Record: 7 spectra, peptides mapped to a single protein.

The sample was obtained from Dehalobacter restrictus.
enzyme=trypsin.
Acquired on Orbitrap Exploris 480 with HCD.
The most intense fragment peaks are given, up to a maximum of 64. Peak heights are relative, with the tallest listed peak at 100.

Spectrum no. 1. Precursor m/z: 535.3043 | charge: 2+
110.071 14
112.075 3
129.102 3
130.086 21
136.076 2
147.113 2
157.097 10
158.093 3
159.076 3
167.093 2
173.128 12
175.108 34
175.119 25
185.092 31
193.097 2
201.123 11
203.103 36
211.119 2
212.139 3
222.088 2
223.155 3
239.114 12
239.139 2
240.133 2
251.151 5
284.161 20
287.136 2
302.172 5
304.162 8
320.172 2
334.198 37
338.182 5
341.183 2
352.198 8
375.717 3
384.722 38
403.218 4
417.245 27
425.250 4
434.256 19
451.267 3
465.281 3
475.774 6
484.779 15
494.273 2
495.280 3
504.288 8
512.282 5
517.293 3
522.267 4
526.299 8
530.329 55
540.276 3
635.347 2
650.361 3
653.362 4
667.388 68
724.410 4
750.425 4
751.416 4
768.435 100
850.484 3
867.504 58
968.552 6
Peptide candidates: {"TTVTHLIER": "99%"}
Fragment assignments: 110.071 [Imm-H], 158.093 [y1-NH3], 173.128 [internal TV-CO], 175.108 [a2], 175.119 [y1], 185.092 [b2-H2O], 201.123 [internal TV], 203.103 [b2], 211.119 [internal TH-CO], 223.155 [internal HL-CO], 239.114 [internal TH], 251.151 [internal HL], 284.161 [b3-H2O], 287.136 [y2-NH3], 302.172 [b3], 304.162 [y2], 320.172 [internal VTH-H2O], 334.198 [y5++], 338.182 [internal VTH], 352.198 [internal THL], 375.717 [y6-H2O++], 384.722 [y6++], 403.218 [b4], 417.245 [y3], 425.250 [y7-H2O++], 434.256 [y7++], 451.267 [internal VTHL], 465.281 [internal THLI], 475.774 [y8-H2O++], 484.779 [y8++], 512.282 [a5], 522.267 [b5-H2O], 526.299 [precursor-H2O++], 530.329 [y4], 540.276 [b5], 635.347 [b6-H2O], 650.361 [y5-NH3], 653.362 [b6], 667.388 [y5], 750.425 [y6-H2O], 751.416 [y6-NH3], 768.435 [y6], 850.484 [y7-NH3], 867.504 [y7], 968.552 [y8]

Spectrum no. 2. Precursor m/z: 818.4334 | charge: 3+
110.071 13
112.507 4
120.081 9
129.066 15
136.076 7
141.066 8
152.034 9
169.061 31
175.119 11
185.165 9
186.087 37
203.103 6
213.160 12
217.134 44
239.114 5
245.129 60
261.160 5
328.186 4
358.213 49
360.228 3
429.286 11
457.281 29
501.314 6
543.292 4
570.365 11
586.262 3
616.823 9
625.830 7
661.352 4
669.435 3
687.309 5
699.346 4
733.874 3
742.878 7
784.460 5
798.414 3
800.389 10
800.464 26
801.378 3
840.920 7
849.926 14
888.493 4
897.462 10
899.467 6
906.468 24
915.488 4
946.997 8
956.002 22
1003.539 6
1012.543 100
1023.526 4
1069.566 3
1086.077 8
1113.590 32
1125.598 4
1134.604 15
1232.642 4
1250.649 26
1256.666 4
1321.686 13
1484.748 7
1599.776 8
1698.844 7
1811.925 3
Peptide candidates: {"GQPFLVIVDYAHTPDGLENVLR": "99%"}
Fragment assignments: 110.071 [Imm-H], 120.081 [Imm-F], 136.076 [Imm-Y], 169.061 [b2-NH3], 175.119 [y1], 185.165 [internal LV-CO], 186.087 [b2], 213.160 [internal LV], 217.134 [internal PF-CO], 239.114 [internal HT], 245.129 [internal PF], 261.160 [internal FL], 328.186 [internal IVD], 358.213 [internal PFL], 360.228 [internal FLV], 457.281 [internal PFLV], 501.314 [y4], 543.292 [b5], 570.365 [internal PFLVI], 616.823 [y11-H2O++], 625.830 [y11++], 661.352 [y12++], 669.435 [internal PFLVIV], 733.874 [y13-H2O++], 742.878 [y13++], 800.389 [y14++], 800.464 [y7], 840.920 [y15-H2O++], 849.926 [y15++], 906.468 [y16++], 915.488 [y8], 946.997 [y17-H2O++], 956.002 [y17++], 1003.539 [y18-H2O++], 1012.543 [y9], 1086.077 [y19++], 1113.590 [y10], 1125.598 [y20-H2O++], 1134.604 [y20++], 1232.642 [y11-H2O], 1250.649 [y11], 1321.686 [y12], 1484.748 [y13], 1599.776 [y14], 1698.844 [y15], 1811.925 [y16]

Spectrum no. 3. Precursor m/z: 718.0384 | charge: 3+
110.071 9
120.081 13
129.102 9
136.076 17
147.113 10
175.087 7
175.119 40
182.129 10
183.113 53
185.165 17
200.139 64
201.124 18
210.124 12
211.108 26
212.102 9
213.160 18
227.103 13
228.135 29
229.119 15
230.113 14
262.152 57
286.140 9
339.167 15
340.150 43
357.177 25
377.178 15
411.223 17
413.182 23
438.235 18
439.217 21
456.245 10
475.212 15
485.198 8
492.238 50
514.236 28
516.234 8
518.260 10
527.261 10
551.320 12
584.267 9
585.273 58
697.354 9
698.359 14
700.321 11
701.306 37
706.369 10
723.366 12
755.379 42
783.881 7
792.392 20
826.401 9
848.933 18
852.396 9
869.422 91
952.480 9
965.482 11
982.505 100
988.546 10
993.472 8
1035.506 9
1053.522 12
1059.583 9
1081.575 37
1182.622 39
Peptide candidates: {"QVEVLGDTQTVINGIAHDSR": "99%"}
Fragment assignments: 110.071 [Imm-H], 175.119 [y1], 183.113 [internal TV-H2O], 185.165 [internal VL-CO], 200.139 [a2], 201.124 [internal TV], 210.124 [b2-H2O], 211.108 [b2-NH3], 212.102 [internal TQ-H2O], 213.160 [internal VL], 228.135 [b2], 229.119 [internal VE], 230.113 [internal TQ], 262.152 [y2], 286.140 [internal LGD], 339.167 [b3-H2O], 340.150 [b3-NH3], 357.177 [b3], 377.178 [y3], 438.235 [b4-H2O], 439.217 [b4-NH3], 456.245 [b4], 514.236 [y4], 551.320 [b5-H2O], 585.273 [y5], 698.359 [y6], 706.369 [y13++], 723.366 [b7-H2O], 755.379 [y7], 783.881 [y15-NH3++], 792.392 [y15++], 848.933 [y16++], 852.396 [y8-NH3], 869.422 [y8], 952.480 [b9-H2O], 965.482 [y9-NH3], 982.505 [y9], 1053.522 [b10-H2O], 1081.575 [y10], 1182.622 [y11]

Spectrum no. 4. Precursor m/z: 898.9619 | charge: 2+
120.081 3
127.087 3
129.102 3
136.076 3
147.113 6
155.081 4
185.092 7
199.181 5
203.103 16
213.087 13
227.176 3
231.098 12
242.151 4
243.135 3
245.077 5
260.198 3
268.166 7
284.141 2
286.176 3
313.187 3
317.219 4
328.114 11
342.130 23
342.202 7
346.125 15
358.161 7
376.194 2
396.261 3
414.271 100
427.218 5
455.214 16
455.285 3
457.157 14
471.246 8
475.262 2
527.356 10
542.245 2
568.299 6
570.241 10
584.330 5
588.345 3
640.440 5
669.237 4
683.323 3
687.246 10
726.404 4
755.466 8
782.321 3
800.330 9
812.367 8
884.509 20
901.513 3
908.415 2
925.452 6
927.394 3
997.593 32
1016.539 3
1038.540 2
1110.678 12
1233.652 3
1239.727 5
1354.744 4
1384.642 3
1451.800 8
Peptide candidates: {"TEDPDEIIEDIIPGLK": "99%"}
Fragment assignments: 127.087 [internal PG-CO], 129.102 [y1-H2O], 147.113 [y1], 155.081 [internal PG], 199.181 [internal II-CO], 203.103 [a2], 213.087 [b2-H2O], 227.176 [internal II], 231.098 [b2], 243.135 [internal EI], 245.077 [internal ED], 260.198 [y2], 268.166 [internal IPG], 317.219 [y3], 328.114 [b3-H2O], 342.130 [internal EDP], 342.202 [internal DII], 346.125 [b3], 358.161 [internal DEI], 396.261 [y4-H2O], 414.271 [y4], 455.214 [internal PDEI], 457.157 [internal EDPD], 471.246 [internal DEII], 527.356 [y5], 568.299 [internal PDEII], 640.440 [y6], 669.237 [b6-H2O], 687.246 [b6], 726.404 [y13++], 755.466 [y7], 782.321 [b7-H2O], 800.330 [b7], 884.509 [y8], 997.593 [y9], 1110.678 [y10], 1239.727 [y11], 1354.744 [y12], 1451.800 [y13]

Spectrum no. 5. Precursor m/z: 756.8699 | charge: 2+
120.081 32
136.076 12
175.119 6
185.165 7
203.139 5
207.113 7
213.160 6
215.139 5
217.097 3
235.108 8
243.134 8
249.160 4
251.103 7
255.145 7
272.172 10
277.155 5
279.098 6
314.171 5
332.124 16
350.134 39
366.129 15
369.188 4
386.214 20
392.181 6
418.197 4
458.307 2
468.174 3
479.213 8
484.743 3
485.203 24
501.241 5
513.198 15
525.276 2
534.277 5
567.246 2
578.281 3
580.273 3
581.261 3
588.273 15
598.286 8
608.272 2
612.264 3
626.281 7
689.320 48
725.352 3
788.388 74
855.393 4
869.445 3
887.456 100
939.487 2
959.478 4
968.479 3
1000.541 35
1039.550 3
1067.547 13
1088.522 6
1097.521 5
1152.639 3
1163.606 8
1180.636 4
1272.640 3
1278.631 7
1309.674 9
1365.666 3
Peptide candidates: {"FSDYIVVTSDNPR": "99%"}
Fragment assignments: 120.081 [Imm-F], 136.076 [Imm-Y], 175.119 [y1], 185.165 [internal IV-CO], 207.113 [a2], 213.160 [internal IV], 217.097 [b2-H2O], 235.108 [b2], 249.160 [internal YI-CO], 251.103 [internal DY-CO], 255.145 [y2-NH3], 272.172 [y2], 277.155 [internal YI], 279.098 [internal DY], 332.124 [b3-H2O], 350.134 [b3], 366.129 [internal SDY], 369.188 [y3-NH3], 386.214 [y3], 392.181 [internal DYI], 479.213 [internal SDYI], 485.203 [a4], 501.241 [y4], 513.198 [b4], 588.273 [y5], 598.286 [a5], 608.272 [b5-H2O], 626.281 [b5], 689.320 [y6], 725.352 [b6], 788.388 [y7], 869.445 [y8-H2O], 887.456 [y8], 1000.541 [y9], 1163.606 [y10], 1278.631 [y11], 1365.666 [y12]

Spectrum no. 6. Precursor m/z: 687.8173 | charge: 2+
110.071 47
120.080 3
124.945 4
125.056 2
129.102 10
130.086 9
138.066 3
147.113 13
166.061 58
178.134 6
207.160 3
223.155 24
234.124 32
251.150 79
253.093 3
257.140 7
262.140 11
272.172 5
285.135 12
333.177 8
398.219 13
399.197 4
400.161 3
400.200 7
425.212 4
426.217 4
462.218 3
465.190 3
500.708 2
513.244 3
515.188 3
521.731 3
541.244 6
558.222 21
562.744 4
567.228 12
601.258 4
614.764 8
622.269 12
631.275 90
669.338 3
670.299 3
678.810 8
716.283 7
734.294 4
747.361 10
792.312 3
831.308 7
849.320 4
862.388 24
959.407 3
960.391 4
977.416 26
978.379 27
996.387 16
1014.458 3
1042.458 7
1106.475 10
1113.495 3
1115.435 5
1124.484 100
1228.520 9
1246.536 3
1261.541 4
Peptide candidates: {"IHFDDREEADK": "99%"}
Fragment assignments: 110.071 [Imm-H], 120.080 [Imm-F], 129.102 [y1-H2O], 130.086 [y1-NH3], 147.113 [y1], 223.155 [a2], 251.150 [b2], 257.140 [internal HF-CO], 262.140 [y2], 285.135 [internal HF], 333.177 [y3], 398.219 [b3], 400.161 [internal HFD], 462.218 [y4], 513.244 [b4], 515.188 [internal HFDD], 521.731 [b8++], 562.744 [y9++], 614.764 [b10++], 622.269 [y10-H2O++], 631.275 [y10++], 678.810 [precursor-H2O++], 747.361 [y6], 862.388 [y7], 959.407 [y8-H2O], 960.391 [y8-NH3], 977.416 [y8], 1014.458 [a8], 1042.458 [b8], 1106.475 [y9-H2O], 1113.495 [b9], 1124.484 [y9], 1228.520 [b10], 1261.541 [y10]

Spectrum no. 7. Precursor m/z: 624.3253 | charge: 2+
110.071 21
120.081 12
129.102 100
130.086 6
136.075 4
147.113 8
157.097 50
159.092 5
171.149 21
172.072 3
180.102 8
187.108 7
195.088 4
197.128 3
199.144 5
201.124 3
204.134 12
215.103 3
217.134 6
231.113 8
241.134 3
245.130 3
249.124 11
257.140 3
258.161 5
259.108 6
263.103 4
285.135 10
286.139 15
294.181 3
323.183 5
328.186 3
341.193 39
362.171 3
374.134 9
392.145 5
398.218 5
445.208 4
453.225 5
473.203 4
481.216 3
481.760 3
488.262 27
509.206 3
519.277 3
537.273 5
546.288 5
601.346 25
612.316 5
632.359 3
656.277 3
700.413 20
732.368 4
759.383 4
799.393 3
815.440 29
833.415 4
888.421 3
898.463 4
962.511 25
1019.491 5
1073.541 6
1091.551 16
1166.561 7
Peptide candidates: {"GVEFDVLFHGK": "99%"}
Fragment assignments: 110.071 [Imm-H], 120.081 [Imm-F], 129.102 [a2], 130.086 [y1-NH3], 147.113 [y1], 157.097 [b2], 187.108 [y2-NH3], 195.088 [internal HG], 204.134 [y2], 215.103 [internal DV], 257.140 [internal FH-CO], 263.103 [internal FD], 285.135 [internal FH], 286.139 [b3], 323.183 [y3-H2O], 328.186 [internal DVL], 341.193 [y3], 362.171 [internal FDV], 374.134 [internal EFD-H2O], 392.145 [internal EFD], 398.218 [internal LFH], 481.760 [y8++], 488.262 [y4], 537.273 [y9-H2O++], 601.346 [y5], 700.413 [y6], 815.440 [y7], 962.511 [y8], 1073.541 [y9-H2O], 1091.551 [y9]
Looks chimeric with: VVNGEAHFWTWGDNLK, 3+, precursor 624.97. Ions: 199.144 [b2], 546.288 [y5], 732.368 [y6], 833.415 [y7], 1019.491 [y8], 1166.561 [y9]

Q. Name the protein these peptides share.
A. UDP-N-acetylmuramoyl-L-alanyl-D-glutamate--2,6-diaminopimelate ligase (murE, A0A857DM54).

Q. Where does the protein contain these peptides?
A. QVEVLGDTQTVINGIAHDSR (17-36), TTVTHLIER (118-126), GVEFDVLFHGK (280-290), GQPFLVIVDYAHTPDGLENVLR (344-365), FSDYIVVTSDNPR (400-412), TEDPDEIIEDIIPGLK (413-428), IHFDDREEADK (473-483).

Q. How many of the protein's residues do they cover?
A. Of the 492 residues in the protein, the peptides cover 102, or 21%.